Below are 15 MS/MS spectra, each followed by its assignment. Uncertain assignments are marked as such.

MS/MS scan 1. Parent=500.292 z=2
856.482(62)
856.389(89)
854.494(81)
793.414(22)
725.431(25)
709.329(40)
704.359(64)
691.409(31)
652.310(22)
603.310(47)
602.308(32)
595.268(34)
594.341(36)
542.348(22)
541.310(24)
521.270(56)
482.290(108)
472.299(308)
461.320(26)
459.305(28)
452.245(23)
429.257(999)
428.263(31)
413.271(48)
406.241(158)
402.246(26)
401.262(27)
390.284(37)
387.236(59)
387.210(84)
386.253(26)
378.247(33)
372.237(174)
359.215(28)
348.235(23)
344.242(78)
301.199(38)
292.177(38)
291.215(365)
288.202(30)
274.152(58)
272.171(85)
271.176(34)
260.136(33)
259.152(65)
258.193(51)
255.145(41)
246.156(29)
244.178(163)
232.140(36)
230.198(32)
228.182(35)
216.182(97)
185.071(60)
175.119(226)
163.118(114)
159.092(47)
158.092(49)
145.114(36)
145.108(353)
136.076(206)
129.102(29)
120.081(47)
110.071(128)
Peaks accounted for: none made
Likeliest peptide: none found

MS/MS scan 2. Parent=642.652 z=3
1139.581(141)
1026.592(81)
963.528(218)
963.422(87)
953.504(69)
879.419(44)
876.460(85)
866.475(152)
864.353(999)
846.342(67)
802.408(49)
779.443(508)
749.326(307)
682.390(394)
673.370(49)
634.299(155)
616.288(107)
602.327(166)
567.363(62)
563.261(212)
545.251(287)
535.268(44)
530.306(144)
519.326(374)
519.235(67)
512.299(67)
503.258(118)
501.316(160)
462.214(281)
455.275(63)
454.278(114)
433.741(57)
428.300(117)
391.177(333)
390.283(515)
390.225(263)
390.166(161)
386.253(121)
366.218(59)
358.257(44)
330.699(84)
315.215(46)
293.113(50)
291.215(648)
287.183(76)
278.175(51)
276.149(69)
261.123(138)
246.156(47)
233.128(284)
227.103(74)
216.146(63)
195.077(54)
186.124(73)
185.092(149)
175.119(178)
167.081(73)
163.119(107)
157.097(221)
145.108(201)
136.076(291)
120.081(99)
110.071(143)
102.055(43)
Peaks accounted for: none made
Likeliest peptide: unassigned

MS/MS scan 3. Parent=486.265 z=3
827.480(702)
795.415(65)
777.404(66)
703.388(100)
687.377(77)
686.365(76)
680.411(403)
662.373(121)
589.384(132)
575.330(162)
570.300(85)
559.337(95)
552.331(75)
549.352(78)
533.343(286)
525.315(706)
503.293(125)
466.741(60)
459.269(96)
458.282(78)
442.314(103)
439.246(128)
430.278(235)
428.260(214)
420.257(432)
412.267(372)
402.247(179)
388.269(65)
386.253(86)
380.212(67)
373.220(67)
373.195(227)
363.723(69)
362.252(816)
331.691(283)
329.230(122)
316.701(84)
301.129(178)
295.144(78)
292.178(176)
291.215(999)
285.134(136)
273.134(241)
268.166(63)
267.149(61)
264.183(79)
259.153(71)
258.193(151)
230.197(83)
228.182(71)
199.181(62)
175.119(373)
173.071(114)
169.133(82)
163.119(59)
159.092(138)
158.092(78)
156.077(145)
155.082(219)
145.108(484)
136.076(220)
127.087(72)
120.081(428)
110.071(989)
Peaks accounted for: none made
Likeliest peptide: none found

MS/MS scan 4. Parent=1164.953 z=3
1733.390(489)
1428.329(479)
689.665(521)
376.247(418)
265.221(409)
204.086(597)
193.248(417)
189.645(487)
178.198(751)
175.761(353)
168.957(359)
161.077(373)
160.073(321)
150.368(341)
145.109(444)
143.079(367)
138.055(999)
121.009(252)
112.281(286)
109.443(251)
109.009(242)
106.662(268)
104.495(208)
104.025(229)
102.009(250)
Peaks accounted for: 145.109 = tag ion
Likeliest peptide: [+42.0106]-MTGEQM[+15.9949]AAFHPPTTPNPLERPIK[+144.1021]VGWLK[+144.1021] - 40% or [+42.0106]-M[+15.9949]TGEQMAAFHPPTTPNPLERPIK[+144.1021]VGWLK[+144.1021] - 20% or [+144.1021]-K[+144.1021]VAIIGAGVSGLAAIRSC[+57.0215]LEEGLEPTC[+57.0215]FER at M+1 - 15%

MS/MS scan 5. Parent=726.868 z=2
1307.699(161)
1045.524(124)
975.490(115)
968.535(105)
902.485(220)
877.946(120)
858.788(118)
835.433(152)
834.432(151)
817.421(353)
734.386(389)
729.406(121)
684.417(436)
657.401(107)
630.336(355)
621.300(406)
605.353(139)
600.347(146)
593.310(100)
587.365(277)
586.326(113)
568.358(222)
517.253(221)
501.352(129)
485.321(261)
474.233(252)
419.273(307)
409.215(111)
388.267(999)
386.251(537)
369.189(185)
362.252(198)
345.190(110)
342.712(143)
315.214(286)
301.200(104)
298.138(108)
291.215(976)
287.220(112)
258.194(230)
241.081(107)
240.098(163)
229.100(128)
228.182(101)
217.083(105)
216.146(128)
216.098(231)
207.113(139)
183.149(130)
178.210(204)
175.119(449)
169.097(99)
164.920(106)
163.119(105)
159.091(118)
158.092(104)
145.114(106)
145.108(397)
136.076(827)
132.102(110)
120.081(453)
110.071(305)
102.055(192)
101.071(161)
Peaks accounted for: 101.071 = Q immonium | 102.055 = E immonium | 120.081 = F immonium | 132.102 = y1 | 145.108 = tag ion | 216.146 = b1 | 345.190 = b2 | 474.233 = b3 | 593.310 = a4 | 621.300 = b4 | 734.386 = b5 | 817.421 = b6-H2O | 835.433 = b6 | 975.490 = b8-H2O
Likeliest peptide: [+144.1021]-AEEFLTASQEAL - 80%

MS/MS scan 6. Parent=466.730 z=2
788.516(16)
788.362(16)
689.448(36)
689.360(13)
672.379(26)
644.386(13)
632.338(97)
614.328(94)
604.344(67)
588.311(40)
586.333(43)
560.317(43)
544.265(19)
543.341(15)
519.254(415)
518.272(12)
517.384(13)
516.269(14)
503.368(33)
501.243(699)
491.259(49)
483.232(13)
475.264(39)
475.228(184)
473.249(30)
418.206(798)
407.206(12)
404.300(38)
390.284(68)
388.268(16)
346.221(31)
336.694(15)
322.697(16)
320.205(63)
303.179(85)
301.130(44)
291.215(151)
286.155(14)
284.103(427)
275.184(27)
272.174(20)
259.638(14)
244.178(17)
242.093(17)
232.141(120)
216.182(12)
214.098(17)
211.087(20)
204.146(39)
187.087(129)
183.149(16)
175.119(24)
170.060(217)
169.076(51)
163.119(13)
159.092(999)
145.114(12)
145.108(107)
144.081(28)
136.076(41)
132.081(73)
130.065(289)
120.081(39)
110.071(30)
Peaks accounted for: none made
Likeliest peptide: unknown

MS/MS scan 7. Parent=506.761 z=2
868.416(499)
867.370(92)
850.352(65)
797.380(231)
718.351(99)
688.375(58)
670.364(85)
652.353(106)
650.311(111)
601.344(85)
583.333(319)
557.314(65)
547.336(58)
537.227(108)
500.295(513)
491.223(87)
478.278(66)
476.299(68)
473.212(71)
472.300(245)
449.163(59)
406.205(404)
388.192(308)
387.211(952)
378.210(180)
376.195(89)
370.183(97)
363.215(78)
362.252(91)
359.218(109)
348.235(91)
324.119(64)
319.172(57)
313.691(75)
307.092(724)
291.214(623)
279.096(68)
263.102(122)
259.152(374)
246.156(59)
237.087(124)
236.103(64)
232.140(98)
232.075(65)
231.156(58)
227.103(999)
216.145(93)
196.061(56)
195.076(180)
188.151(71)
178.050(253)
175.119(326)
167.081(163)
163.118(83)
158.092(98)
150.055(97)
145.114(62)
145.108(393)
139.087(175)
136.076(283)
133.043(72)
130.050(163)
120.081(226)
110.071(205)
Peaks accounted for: 120.081 = F immonium | 133.043 = C(cam) immonium | 145.108 = tag ion | 158.092 = y1-NH3 | 175.119 = y1 | 188.151 = a1 | 216.145 = b1 | 363.215 = b2 | 449.163 = y3-NH3 | 476.299 = b3 | 537.227 = y4 | 547.336 = b4 | 650.311 = y5 | 797.380 = y6
Likeliest peptide: [+144.1021]-AFLAC[+57.0215]MR - 75%

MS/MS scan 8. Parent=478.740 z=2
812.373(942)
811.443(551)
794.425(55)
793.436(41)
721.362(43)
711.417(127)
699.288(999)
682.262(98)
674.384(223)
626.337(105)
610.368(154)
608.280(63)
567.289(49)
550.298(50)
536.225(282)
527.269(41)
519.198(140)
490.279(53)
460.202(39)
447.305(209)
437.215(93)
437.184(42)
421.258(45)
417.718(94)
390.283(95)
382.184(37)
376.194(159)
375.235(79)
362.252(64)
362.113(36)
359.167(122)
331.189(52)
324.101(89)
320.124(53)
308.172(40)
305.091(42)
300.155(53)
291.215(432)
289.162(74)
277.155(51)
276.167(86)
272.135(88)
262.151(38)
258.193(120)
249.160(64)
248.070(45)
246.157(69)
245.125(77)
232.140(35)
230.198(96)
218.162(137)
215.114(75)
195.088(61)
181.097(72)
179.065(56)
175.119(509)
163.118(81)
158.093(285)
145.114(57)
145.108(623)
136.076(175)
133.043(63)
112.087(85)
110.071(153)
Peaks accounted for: 112.087 = R-NH3 immonium | 133.043 = C(cam) immonium | 136.076 = Y immonium | 145.108 = tag ion | 158.093 = y1-NH3 | 175.119 = y1 | 215.114 = y2-NH3 | 230.198 = a1 | 232.140 = y2 | 258.193 = b1 | 272.135 = y3-NH3 | 289.162 = y3 | 305.091 = internal C[+57.0215]SG | 359.167 = y4-NH3 | 362.113 = internal C[+57.0215]SGG | 376.194 = y4 | 421.258 = b2 | 519.198 = y5-NH3 | 536.225 = y5 | 682.262 = y6-NH3 | 699.288 = y6
Likeliest peptide: [+144.1021]-IYC[+57.0215]SGGR - 90%
Residues whose order the peaks leave open: none

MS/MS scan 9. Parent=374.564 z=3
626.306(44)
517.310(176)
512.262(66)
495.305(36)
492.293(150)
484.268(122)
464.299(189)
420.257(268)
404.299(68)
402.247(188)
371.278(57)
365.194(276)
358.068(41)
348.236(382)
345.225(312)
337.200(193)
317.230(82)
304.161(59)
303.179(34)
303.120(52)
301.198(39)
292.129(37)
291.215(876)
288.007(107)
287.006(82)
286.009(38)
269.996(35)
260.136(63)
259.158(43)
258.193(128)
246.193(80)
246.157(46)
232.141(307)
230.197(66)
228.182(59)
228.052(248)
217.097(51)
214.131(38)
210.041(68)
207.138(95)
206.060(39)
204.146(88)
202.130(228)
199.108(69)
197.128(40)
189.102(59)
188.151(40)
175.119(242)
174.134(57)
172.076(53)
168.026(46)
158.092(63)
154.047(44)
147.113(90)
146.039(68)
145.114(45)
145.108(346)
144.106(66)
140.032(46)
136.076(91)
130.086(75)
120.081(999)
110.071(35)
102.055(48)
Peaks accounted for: 102.055 = E immonium | 120.081 = F immonium | 145.108 = tag ion | 204.146 = a1 | 232.141 = b1 | 259.158 = y3²⁺ | 291.215 = y1 | 317.230 = a2 | 345.225 = b2 | 402.247 = y2-H2O | 420.257 = y2 | 464.299 = a3 | 492.293 = b3 | 517.310 = y3
Likeliest peptide: [+144.1021]-SLFLPEK[+144.1021] - 75%

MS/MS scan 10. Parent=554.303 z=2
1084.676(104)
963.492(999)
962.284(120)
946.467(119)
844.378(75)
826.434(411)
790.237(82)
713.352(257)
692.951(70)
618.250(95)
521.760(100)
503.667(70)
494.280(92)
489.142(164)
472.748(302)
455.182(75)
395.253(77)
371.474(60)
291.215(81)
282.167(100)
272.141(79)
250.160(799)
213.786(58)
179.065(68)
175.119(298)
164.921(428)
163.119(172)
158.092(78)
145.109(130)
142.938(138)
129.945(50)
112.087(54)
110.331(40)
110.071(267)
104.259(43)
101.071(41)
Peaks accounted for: 101.071 = Q immonium | 110.071 = H immonium | 112.087 = R-NH3 immonium | 145.109 = tag ion | 158.092 = y1-NH3 | 175.119 = y1 | 282.167 = b1 | 395.253 = b2 | 455.182 = y3-NH3 | 713.352 = y5 | 826.434 = y6
Likeliest peptide: [+144.1021]-HLLQHC[+57.0215]R - 40%

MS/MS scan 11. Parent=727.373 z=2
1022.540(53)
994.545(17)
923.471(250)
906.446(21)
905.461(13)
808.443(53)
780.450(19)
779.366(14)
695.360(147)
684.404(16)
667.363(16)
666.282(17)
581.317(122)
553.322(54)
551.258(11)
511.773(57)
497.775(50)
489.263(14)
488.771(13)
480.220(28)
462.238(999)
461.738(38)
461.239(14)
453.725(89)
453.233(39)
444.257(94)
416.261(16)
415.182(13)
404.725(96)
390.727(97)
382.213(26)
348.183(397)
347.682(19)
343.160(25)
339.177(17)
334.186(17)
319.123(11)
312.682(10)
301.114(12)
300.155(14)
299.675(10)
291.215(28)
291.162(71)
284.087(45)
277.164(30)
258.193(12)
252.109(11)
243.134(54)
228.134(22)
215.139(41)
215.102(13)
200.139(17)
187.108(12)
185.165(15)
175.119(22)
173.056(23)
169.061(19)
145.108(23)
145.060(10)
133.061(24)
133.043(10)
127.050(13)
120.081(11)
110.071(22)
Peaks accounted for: none made
Likeliest peptide: no reliable match

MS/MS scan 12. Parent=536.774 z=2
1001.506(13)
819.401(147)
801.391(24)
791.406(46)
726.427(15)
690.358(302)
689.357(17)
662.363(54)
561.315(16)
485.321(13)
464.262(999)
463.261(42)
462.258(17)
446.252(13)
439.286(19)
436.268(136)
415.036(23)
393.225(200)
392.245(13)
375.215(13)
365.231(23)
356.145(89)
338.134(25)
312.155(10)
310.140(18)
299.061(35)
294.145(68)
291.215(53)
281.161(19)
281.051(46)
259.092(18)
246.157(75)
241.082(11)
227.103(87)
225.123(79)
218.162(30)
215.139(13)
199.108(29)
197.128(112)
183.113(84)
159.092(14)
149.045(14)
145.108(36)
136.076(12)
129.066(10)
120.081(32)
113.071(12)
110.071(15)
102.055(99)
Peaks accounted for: none made
Likeliest peptide: not identified

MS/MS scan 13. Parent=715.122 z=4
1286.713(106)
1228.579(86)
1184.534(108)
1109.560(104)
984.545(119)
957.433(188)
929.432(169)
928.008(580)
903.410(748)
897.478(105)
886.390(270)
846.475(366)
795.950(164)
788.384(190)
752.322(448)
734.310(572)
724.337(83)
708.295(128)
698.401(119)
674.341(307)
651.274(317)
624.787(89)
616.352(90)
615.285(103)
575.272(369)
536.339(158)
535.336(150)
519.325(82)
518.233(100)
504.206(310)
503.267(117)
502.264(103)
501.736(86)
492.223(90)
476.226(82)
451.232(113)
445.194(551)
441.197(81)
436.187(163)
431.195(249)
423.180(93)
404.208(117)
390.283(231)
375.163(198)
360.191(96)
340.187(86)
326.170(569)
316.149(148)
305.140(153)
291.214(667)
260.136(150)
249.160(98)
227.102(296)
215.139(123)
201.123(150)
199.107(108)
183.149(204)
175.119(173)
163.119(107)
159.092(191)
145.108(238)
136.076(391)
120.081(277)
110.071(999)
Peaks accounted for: none made
Likeliest peptide: unidentified

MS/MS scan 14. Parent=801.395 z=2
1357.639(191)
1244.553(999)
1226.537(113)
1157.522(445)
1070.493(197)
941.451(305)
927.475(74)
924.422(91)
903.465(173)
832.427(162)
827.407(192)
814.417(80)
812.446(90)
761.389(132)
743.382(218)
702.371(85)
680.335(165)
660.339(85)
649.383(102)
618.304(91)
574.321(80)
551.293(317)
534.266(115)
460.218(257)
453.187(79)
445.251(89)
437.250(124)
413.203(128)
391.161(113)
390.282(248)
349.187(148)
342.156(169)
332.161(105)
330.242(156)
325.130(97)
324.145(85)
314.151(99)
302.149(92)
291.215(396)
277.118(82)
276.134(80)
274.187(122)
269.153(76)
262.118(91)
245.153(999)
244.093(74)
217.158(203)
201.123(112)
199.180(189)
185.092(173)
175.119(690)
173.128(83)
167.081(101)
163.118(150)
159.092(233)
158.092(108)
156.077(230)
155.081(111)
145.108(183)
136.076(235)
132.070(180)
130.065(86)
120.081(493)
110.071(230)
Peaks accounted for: none made
Likeliest peptide: none found

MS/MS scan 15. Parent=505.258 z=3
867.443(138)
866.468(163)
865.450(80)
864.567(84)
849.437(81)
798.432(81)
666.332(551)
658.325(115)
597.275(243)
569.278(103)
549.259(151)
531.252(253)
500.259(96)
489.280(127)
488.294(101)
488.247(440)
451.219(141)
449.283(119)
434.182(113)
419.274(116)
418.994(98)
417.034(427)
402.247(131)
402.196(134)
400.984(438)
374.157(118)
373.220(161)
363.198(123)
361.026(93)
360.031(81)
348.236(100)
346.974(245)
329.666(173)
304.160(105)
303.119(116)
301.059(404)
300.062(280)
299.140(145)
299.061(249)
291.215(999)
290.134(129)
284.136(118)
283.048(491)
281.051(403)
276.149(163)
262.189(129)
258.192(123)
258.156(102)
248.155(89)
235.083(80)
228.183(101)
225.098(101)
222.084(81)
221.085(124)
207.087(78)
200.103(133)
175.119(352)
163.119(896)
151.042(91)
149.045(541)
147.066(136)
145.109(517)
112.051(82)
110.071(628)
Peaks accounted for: none made
Likeliest peptide: no reliable match

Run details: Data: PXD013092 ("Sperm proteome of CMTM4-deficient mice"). Sample: Mus musculus. Recorded for this sample: material: sperm; itraq mix: Cmtm4 knockout and wild type. Peptides were produced with trypsin as the protease. Mass spectrometer used: Q Exactive.